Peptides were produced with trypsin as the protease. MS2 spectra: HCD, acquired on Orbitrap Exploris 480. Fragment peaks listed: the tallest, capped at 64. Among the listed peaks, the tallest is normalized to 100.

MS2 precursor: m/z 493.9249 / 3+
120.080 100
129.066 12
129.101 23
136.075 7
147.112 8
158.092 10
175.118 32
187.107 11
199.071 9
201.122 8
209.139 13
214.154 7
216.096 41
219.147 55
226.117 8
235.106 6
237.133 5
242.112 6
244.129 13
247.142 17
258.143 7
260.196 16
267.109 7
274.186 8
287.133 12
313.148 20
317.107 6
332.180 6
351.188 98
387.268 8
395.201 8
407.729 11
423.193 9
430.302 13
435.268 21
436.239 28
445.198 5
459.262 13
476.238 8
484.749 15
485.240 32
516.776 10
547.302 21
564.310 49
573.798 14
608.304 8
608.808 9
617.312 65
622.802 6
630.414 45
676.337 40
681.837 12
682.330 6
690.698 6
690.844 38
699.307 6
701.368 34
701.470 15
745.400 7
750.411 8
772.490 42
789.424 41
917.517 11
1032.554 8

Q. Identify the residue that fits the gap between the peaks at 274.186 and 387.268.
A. The peaks are 113.082 apart, matching leucine or isoleucine (L/I) with residue mass 113.084.

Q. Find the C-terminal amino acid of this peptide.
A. R, that is, arginine.

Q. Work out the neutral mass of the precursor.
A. 1478.753 Da, found by subtracting 1.00728 from the m/z and multiplying the difference by 3.

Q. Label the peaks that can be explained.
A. imm F at 120.080 | y1-NH3 at 158.092 | y1 at 175.118 | a2 at 219.147 | int. FS at 235.106 | int. DK at 244.129 | b2 at 247.142 | y2 at 274.186 | int. SND at 317.107 | y3 at 387.268 | int. SNDK at 445.198 | y7^2+ at 459.262 | y8^2+ at 516.776 | y4 at 547.302 | y9^2+ at 573.798 | y10-H2O^2+ at 608.304 | y10-NH3^2+ at 608.808 | y10^2+ at 617.312 | y5 at 676.337 | y11-H2O^2+ at 681.837 | y11-NH3^2+ at 682.330 | y11^2+ at 690.844 | y6 at 789.424 | y7 at 917.517 | y8 at 1032.554

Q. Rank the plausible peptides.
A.
  VFSNDKLEC[Carbamidomethyl]IVR - firm, 99%

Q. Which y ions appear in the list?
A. y1, y2, y3, y4, y5, y6, y7, y8, y9, y10 and y11.

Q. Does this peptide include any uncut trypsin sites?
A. After K6; 1 in total.